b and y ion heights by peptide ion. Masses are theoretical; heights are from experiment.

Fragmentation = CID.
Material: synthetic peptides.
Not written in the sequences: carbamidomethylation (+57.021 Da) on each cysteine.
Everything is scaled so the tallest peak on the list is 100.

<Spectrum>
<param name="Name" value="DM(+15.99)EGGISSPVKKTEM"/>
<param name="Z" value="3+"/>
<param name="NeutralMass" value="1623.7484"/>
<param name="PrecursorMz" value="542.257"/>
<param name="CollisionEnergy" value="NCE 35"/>
<mz>263.070 279.101 318.673 368.207 380.149 392.112 416.733 449.134 460.250 506.155 508.244 559.263 588.818 617.329 619.239 623.311 636.339 673.835 681.850 706.271 735.407 738.356 755.368 793.303 832.460 890.356 919.492 989.424 1006.524 1117.519 1119.608</mz>
<y>15 1 1 1 1 7 4 3 10 3 1 1 12 53 4 2 2 21 100 3 1 12 1 1 2 1 1 1 1 1 1</y>
<ann>"b2" "y2" "y5++" "y6++" "y3" "b3" "y7++" "b4" "y8++" "b5" "y4" "b11++" "y11++" "y12++" "b6" "b12++" "y5" "b13++" "y13++" "b7" "y6" "b14++" "y14++" "b8" "y7" "b9" "y8" "b10" "y9" "b11" "y10"</ann>
</Spectrum>

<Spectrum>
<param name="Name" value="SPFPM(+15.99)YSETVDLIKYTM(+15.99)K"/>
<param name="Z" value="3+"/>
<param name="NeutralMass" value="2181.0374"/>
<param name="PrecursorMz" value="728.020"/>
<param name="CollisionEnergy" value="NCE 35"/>
<mz>294.148 332.160 395.196 400.223 429.213 456.765 558.259 563.812 576.249 614.336 678.858 686.354 722.374 739.312 799.438 803.905 812.900 826.344 877.423 894.432 912.522 925.949 944.956 955.387 999.484 1018.473 1027.549 1056.434 1126.618 1155.503 1227.665 1270.530 1356.708 1383.614 1443.740 1496.698 1606.803 1624.793</mz>
<y>1 9 2 1 1 4 7 2 2 5 5 10 1 2 4 7 2 1 6 36 4 100 1 2 21 2 6 2 1 1 1 3 1 1 1 1 1 1</y>
<ann>"y2" "b3" "y3" "y6++" "b4" "y7++" "y4" "y9++" "b5" "y10++" "y11++" "y5" "y12++" "b6" "y6" "y13++" "b14++" "b7" "y14++" "b15++" "y7" "y15++" "b16++" "b8" "y16++" "b17++" "y8" "b9" "y9" "b10" "y10" "b11" "y11" "b12" "y12" "b13" "y13" "b14"</ann>
</Spectrum>

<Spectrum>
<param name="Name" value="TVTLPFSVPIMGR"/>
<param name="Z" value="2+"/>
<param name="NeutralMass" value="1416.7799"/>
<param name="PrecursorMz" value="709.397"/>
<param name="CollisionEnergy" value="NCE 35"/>
<mz>201.123 232.140 302.171 363.181 380.213 415.255 476.265 502.273 512.308 558.815 573.318 609.339 658.873 659.376 672.386 746.408 759.418 845.477 906.487 942.529 1003.539 1055.614 1116.623 1186.654 1217.671 1243.676 1316.740</mz>
<y>1 1 6 1 1 9 1 19 1 6 30 8 1 4 8 2 3 6 3 1 100 1 3 1 8 1 1</y>
<ann>"b2" "y2" "b3" "y3" "y7++" "b4" "y4" "y9++" "b5" "y10++" "y5" "y11++" "y12++" "b6" "y6" "b7" "y7" "b8" "y8" "b9" "y9" "b10" "y10" "b11" "y11" "b12" "y12"</ann>
</Spectrum>

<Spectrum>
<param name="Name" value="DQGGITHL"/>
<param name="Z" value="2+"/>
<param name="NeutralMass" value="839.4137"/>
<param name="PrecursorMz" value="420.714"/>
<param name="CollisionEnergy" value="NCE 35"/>
<mz>132.102 270.661 358.136 370.208 471.220 483.293 540.314 572.267 597.336 709.326 725.394</mz>
<y>1 2 4 35 7 15 23 1 100 4 1</y>
<ann>"y1" "y5++" "b4" "y3" "b5" "y4" "y5" "b6" "y6" "b7" "y7"</ann>
</Spectrum>

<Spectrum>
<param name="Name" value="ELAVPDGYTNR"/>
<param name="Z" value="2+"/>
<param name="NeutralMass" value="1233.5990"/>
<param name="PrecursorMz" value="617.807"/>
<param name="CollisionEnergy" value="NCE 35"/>
<mz>175.119 243.134 289.162 314.171 363.164 390.210 411.691 413.239 461.225 496.743 510.292 553.273 553.285 610.294 625.319 682.341 725.321 822.374 845.404 921.442 946.452 992.480 1060.495 1105.564</mz>
<y>1 3 1 8 1 1 7 15 2 1 1 1 1 1 1 1 1 100 1 4 1 4 1 1</y>
<ann>"y1" "b2" "y2" "b3" "y6++" "y3" "y7++" "b4" "y8++" "y9++" "b5" "y4" "y10++" "y5" "b6" "b7" "y6" "y7" "b8" "y8" "b9" "y9" "b10" "y10"</ann>
</Spectrum>

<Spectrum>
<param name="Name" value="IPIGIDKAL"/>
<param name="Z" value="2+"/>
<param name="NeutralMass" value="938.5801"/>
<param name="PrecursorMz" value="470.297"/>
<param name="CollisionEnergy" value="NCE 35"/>
<mz>132.102 203.139 211.144 280.176 308.687 324.228 331.234 365.229 369.231 381.250 404.750 413.755 446.261 494.334 559.345 609.361 616.366 729.451 737.456 808.493 826.503</mz>
<y>1 3 12 1 1 4 2 6 1 3 10 100 4 2 3 2 27 18 6 5 9</y>
<ann>"y1" "y2" "b2" "y5++" "y6++" "b3" "y3" "y7++" "b7++" "b4" "b8++" "y8++" "y4" "b5" "y5" "b6" "y6" "y7" "b7" "b8" "y8"</ann>
</Spectrum>

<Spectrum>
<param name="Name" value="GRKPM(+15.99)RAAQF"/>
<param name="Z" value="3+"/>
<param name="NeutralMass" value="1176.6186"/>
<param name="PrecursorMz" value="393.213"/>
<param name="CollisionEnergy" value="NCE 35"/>
<mz>166.086 171.616 214.130 220.142 293.660 294.145 342.225 407.229 418.708 436.219 439.278 442.748 482.755 506.777 560.806 586.313 592.320 739.356 836.408 884.488</mz>
<y>33 1 2 1 1 1 4 2 3 1 1 20 1 100 1 1 1 1 1 1</y>
<ann>"y1" "b3++" "b2" "b4++" "b5++" "y2" "b3" "b7++" "y7++" "y4" "b4" "b8++" "y8++" "b9++" "y9++" "b5" "y5" "y6" "y7" "b8"</ann>
</Spectrum>

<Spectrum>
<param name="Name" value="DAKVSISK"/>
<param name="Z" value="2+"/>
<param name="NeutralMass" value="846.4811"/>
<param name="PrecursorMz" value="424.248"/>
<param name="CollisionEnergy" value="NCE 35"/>
<mz>147.113 187.071 207.621 234.145 251.137 267.168 307.679 315.166 331.216 347.229 351.195 366.734 414.235 434.261 501.267 533.329 614.351 661.424 701.383 732.461</mz>
<y>4 3 1 6 1 1 1 3 29 2 1 100 21 15 1 40 5 11 5 1</y>
<ann>"y1" "b2" "b4++" "y2" "b5++" "y5++" "b6++" "b3" "y6++" "y3" "b7++" "y7++" "b4" "y4" "b5" "y5" "b6" "y6" "b7" "y7"</ann>
</Spectrum>

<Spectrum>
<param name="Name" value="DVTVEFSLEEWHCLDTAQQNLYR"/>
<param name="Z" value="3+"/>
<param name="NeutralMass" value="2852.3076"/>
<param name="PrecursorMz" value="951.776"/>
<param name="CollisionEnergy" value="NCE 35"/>
<mz>283.158 316.150 338.182 347.188 411.217 415.219 451.266 497.259 544.261 565.309 611.315 691.330 691.330 693.368 759.860 778.362 821.426 852.899 873.396 891.446 892.464 917.420 930.909 981.433 981.942 993.511 1016.951 1020.488 1080.981 1082.000 1108.538 1145.010 1149.531 1155.534 1202.031 1220.055 1258.574 1269.589 1320.113 1335.610 1340.105 1369.648 1381.653 1472.669 1518.712 1632.700 1704.791 1745.784 1860.811 1961.859 1962.876</mz>
<y>2 5 22 3 2 7 7 12 18 33 7 16 16 39 24 17 88 39 38 15 42 54 44 69 69 33 21 20 11 47 34 14 10 82 27 100 79 17 16 11 13 6 3 4 5 2 1 11 3 1 2</y>
<ann>"y4++" "b3" "y2" "y5++" "y6++" "b4" "y3" "y8++" "b5" "y4" "y10++" "b6" "y11++" "y5" "y12++" "b7" "y6" "y13++" "b14++" "b8" "y7" "y14++" "b15++" "b16++" "y15++" "y8" "b17++" "b9" "b18++" "y17++" "y9" "b19++" "b10" "y18++" "b20++" "y19++" "b21++" "y20++" "y21++" "b11" "b22++" "y22++" "y11" "b12" "y12" "b13" "y13" "b14" "b15" "b16" "y15"</ann>
</Spectrum>

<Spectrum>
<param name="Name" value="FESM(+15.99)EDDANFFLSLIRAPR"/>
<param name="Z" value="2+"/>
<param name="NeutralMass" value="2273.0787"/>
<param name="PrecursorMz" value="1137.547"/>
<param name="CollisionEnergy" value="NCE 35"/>
<mz>343.209 364.150 499.310 511.186 536.835 610.369 612.394 640.228 667.391 702.909 725.478 755.255 760.423 812.510 817.936 870.282 882.457 925.594 941.319 1050.491 1064.012 1072.663 1202.431 1219.731 1333.774 1349.499 1404.811 1462.583 1519.838 1549.615 1634.865 1662.699 1763.907 1775.783 1910.943 1931.884</mz>
<y>1 1 1 1 1 1 1 1 1 100 1 1 81 2 14 4 3 1 1 1 1 2 3 2 1 1 13 1 3 1 1 1 1 1 1 1</y>
<ann>"y3" "b3" "y4" "b4" "y9++" "y10++" "y5" "b5" "y11++" "y12++" "y6" "b6" "y13++" "y7" "y14++" "b7" "y15++" "y8" "b8" "b18++" "y18++" "y9" "b10" "y10" "y11" "b11" "y12" "b12" "y13" "b13" "y14" "b14" "y15" "b15" "y16" "b16"</ann>
</Spectrum>

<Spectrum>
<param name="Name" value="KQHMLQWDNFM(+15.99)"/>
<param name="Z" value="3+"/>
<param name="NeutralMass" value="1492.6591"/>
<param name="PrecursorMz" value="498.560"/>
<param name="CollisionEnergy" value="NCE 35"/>
<mz>166.053 257.161 263.134 313.122 319.676 383.705 394.220 427.165 476.745 525.260 534.258 542.192 591.280 619.260 638.344 664.814 683.289 728.271 766.403 856.329 952.482 1067.509 1100.454 1181.552</mz>
<y>8 1 1 8 2 4 1 1 2 1 2 1 20 1 1 100 2 1 1 1 1 1 1 1</y>
<ann>"y1" "b2" "b4++" "y2" "b5++" "b6++" "b3" "y3" "b7++" "b4" "b8++" "y4" "b9++" "y9++" "b5" "b10++" "y10++" "y5" "b6" "y6" "b7" "b8" "y8" "b9"</ann>
</Spectrum>